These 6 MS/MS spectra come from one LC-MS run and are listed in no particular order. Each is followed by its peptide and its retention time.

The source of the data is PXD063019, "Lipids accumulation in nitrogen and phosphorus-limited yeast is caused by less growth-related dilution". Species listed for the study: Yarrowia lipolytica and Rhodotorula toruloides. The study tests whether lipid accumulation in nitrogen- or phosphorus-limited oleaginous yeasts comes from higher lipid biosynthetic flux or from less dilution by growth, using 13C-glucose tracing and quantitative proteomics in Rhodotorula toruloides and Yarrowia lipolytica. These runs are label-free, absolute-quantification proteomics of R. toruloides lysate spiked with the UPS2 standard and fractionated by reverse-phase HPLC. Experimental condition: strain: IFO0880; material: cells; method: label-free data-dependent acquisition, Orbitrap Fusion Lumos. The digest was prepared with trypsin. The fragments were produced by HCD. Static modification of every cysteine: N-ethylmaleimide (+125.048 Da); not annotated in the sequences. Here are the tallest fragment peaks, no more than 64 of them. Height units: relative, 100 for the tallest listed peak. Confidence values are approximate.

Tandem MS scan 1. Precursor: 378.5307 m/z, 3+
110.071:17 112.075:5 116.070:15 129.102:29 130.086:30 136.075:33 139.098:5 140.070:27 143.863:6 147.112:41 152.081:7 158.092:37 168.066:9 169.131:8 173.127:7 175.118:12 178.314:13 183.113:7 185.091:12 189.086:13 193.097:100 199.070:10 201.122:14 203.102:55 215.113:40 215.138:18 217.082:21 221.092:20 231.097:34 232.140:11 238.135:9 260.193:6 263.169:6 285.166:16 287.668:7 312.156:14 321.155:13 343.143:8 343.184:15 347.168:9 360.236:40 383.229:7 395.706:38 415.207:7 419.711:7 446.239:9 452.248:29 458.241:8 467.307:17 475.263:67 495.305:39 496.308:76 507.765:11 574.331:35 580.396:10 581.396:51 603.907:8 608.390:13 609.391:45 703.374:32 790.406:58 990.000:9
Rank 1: TELSEVN[+0.9840]GRK [0.99]
Interpreted peaks: {"475.263": "y4", "790.406": "y7", "203.102": "a2", "147.112": "y1", "360.236": "y3", "395.706": "y7 2+", "574.331": "y5", "231.097": "b2", "703.374": "y6", "130.086": "y1-NH3", "129.102": "y1-H2O", "452.248": "y8 2+", "343.184": "y6-H2O 2+", "507.765": "y9-H2O 2+", "238.135": "y4 2+", "287.668": "y5 2+"}
RT: 21.5 min

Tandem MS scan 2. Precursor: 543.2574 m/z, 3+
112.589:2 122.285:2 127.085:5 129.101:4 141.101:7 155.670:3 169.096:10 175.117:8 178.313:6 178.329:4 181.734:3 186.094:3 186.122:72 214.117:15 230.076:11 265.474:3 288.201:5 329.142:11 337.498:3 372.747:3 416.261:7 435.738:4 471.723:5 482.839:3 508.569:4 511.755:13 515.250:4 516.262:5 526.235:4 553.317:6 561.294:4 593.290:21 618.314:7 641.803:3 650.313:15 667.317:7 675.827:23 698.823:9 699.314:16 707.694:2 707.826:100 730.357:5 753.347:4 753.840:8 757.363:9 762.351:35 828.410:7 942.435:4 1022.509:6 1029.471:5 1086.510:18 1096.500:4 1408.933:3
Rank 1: NVDNVGSNQM[+15.9949]HQIR [0.99]
Interpreted peaks: {"707.826": "y12 2+", "186.122": "a2", "675.827": "y12-CH4SO 2+", "593.290": "y10 2+", "1086.510": "y9", "699.314": "y12-NH3 2+", "214.117": "b2", "650.313": "y11 2+", "230.076": "internal DN", "329.142": "b3", "757.363": "y13 2+", "698.823": "y12-H2O 2+", "175.117": "y1", "618.314": "y11-CH4SO 2+", "416.261": "y3", "828.410": "y6", "1022.509": "y9-CH4SO", "553.317": "y4", "471.723": "y7 2+", "288.201": "y2", "1029.471": "y8", "561.294": "y10-CH4SO 2+", "515.250": "y8 2+", "942.435": "y7", "641.803": "y11-NH3 2+"}
RT: 19.5 min

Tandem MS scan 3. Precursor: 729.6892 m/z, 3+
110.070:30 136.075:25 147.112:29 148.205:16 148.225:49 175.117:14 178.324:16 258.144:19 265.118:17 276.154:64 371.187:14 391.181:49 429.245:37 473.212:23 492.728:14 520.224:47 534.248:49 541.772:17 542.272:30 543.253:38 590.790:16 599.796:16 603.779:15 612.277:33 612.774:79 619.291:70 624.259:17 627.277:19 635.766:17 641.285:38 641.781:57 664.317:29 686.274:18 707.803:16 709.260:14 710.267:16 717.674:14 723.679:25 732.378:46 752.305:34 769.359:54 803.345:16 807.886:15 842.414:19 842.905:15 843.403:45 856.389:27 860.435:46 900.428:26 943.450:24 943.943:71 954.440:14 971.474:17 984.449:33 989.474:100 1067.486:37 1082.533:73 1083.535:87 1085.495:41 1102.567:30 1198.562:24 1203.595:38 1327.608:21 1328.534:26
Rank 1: YTAHPAQSQTLEQLVEN[+0.9840]EK [0.99]
Interpreted peaks: {"989.474": "y8", "619.291": "y5", "276.154": "y2", "769.359": "b7", "391.181": "y3", "534.248": "b10-H2O 2+", "520.224": "y4", "732.378": "y6", "860.435": "y7", "843.403": "y7-NH3", "1085.495": "b10", "543.253": "b10 2+", "1203.595": "y10", "1067.486": "b10-H2O", "984.449": "b9", "1102.567": "y9", "110.070": "Imm-H", "664.317": "b12 2+", "147.112": "y1", "856.389": "b8", "136.075": "Imm-Y", "723.679": "parent-H2O 3+", "1198.562": "b11", "473.212": "b4", "1327.608": "b12", "842.414": "y7-H2O", "258.144": "y2-H2O", "265.118": "b2", "971.474": "y8-H2O", "590.790": "b11-H2O 2+", "599.796": "b11 2+", "492.728": "b9 2+"}
RT: 51.3 min

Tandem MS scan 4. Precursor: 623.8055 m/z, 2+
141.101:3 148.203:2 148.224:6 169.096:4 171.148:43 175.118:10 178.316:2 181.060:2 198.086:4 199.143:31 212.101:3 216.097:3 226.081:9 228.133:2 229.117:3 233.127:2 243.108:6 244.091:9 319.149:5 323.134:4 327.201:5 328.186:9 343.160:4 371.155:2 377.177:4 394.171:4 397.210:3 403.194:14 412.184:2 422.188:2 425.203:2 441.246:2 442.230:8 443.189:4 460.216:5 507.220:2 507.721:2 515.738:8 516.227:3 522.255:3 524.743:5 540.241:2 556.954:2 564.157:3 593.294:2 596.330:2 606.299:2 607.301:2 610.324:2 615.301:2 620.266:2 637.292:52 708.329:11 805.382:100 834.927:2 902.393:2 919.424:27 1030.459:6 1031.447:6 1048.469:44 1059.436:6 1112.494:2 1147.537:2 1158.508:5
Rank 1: VVQ[+0.9840]NPAPYSDR [0.99]
Interpreted peaks: {"805.382": "y7", "637.292": "y5", "1048.469": "y9", "171.148": "a2", "199.143": "b2", "919.424": "y8", "403.194": "y7 2+", "708.329": "y6", "175.118": "y1", "244.091": "internal Q[+0.9840]N", "328.186": "b3", "442.230": "b4", "515.738": "y9-H2O 2+", "1031.447": "y9-NH3", "1030.459": "y9-H2O", "524.743": "y9 2+", "460.216": "y8 2+", "319.149": "y5 2+", "343.160": "internal VQ[+0.9840]N", "169.096": "internal PA", "377.177": "y3", "212.101": "internal NP", "141.101": "internal PA-CO", "216.097": "internal Q[+0.9840]N-CO", "516.227": "y9-NH3 2+", "229.117": "internal VQ[+0.9840]", "522.255": "b5-NH3", "412.184": "internal Q[+0.9840]NPA", "1147.537": "y10", "620.266": "y5-NH3", "540.241": "y4", "593.294": "b6-NH3", "425.203": "b4-NH3", "610.324": "b6", "902.393": "y8-NH3"}
RT: 28.3 min

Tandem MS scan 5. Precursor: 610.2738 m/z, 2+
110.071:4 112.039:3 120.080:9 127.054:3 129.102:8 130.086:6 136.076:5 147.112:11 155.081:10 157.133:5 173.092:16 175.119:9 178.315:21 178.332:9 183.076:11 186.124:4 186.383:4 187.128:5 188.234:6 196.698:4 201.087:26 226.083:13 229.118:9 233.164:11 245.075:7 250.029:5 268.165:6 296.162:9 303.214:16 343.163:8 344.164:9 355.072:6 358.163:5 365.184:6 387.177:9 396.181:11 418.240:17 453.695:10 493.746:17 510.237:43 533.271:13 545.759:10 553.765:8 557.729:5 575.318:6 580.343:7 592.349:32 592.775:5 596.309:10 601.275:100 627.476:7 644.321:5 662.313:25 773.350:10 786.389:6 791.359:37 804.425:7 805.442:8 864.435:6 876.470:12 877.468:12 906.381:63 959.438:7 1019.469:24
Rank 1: EALDEEDDRK [0.99]
Interpreted peaks: {"601.275": "parent-H2O 2+", "906.381": "y7", "510.237": "y8 2+", "791.359": "y6", "201.087": "b2", "662.313": "y5", "1019.469": "y8", "418.240": "y3", "303.214": "y2", "173.092": "a2", "533.271": "y4", "147.112": "y1", "396.181": "y6 2+", "183.076": "b2-H2O", "773.350": "y6-H2O", "545.759": "y9 2+", "453.695": "y7 2+", "296.162": "b3-H2O", "387.177": "y6-H2O 2+", "229.118": "internal LD", "129.102": "y1-H2O", "245.075": "internal DE", "130.086": "y1-NH3", "358.163": "internal LDE"}
RT: 39.9 min

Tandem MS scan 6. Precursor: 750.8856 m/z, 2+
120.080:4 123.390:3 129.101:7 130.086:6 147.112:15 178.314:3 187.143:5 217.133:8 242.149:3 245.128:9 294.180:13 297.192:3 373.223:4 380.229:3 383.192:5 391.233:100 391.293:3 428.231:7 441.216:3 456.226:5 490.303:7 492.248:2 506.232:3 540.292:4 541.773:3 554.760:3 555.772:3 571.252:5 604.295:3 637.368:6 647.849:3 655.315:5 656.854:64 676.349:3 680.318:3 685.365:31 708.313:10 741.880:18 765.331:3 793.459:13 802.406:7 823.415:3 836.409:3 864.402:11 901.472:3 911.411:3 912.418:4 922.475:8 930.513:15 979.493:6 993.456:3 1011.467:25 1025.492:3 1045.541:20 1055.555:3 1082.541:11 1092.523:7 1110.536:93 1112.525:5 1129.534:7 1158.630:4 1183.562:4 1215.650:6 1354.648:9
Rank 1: MGPGLDHGVFVPFK [0.99]
Interpreted peaks: {"391.233": "y3", "1110.536": "b11", "656.854": "y12 2+", "685.365": "y13 2+", "1011.467": "b10", "1045.541": "y9", "741.880": "parent-H2O 2+", "930.513": "y8", "147.112": "y1", "793.459": "y7", "294.180": "y2", "1082.541": "a11", "864.402": "b9", "708.313": "b7", "1354.648": "b13", "245.128": "internal PF", "217.133": "internal PF-CO", "129.101": "y1-H2O", "490.303": "y4", "1092.523": "b11-H2O", "428.231": "a5", "130.086": "y1-NH3", "637.368": "y5", "1215.650": "y11", "456.226": "b5", "383.192": "internal PGLD", "571.252": "b6", "373.223": "y3-H2O", "1158.630": "y10", "120.080": "Imm-F", "647.849": "y12-H2O 2+", "765.331": "b8", "604.295": "b12 2+", "680.318": "a7", "555.772": "b11 2+", "993.456": "b10-H2O", "836.409": "a9", "506.232": "b10 2+"}
RT: 78.2 min